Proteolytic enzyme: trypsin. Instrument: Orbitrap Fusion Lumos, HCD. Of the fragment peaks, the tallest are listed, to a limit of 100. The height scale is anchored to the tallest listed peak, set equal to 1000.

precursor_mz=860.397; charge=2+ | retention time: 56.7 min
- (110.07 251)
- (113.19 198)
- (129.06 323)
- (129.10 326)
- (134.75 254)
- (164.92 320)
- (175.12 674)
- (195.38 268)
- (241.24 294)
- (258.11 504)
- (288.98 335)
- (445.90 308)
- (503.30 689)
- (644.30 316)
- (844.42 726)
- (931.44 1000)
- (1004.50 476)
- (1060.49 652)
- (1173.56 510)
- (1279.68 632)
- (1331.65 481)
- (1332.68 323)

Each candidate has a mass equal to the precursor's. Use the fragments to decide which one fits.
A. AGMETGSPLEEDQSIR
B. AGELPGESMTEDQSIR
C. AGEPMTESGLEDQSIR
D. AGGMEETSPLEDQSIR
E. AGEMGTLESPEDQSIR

(E)
Matched b and y ion counts: 5 for A, 4 for B, 5 for C, 3 for D and 9 for E.

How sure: 0.99
Peaks accounted for: 175.12 y_1 +R, 503.30 y_4 +QSI, 844.42 y_7 +PED, 931.44 y_8 +S, 1060.49 y_9 +E, 1173.56 y_10 +L, 1331.65 y_12 +GT, 129.06 b_2 +AG, 258.11 b_3 +E